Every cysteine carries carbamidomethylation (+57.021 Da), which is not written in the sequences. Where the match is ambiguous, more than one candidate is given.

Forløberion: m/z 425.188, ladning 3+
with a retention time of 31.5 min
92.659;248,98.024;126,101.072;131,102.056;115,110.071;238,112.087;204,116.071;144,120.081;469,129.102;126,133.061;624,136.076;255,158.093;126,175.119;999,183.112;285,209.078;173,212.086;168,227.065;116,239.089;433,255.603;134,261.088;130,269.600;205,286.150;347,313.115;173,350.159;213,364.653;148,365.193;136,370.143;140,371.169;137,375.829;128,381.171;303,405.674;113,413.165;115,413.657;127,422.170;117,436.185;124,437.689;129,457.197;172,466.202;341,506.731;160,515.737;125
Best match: DQVANSAFVER with a calcium ion in place of two protons (+37.947 Da); the site is not settled
Posterior probability: 0.25
Other possibilities: something unlisted (0.75)
Peak labels: 101.072 [immonium Q] | 112.087 [immonium R-NH3] | 120.081 [immonium F] | 158.093 [y1-NH3] | 175.119 [y1] | 212.086 [y3-H2O++] | 227.065 [b2-NH3] | 364.653 [y6-H2O++] | 422.170 [y7-NH3++] | 457.197 [y8-H2O++] | 466.202 [y8++] | 506.731 [y9-H2O++] | 515.737 [y9++]

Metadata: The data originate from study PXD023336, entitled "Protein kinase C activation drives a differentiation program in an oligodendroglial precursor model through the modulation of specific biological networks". Sample origin: Homo sapiens. Recorded for this sample: strain: MO3.13 oligodendroglial cell line; material: cells; treatment: untreated control; medium: DMEM high glucose with 10% FBS. Digestion protease: trypsin. MS2 spectra: HCD, acquired on Q Exactive.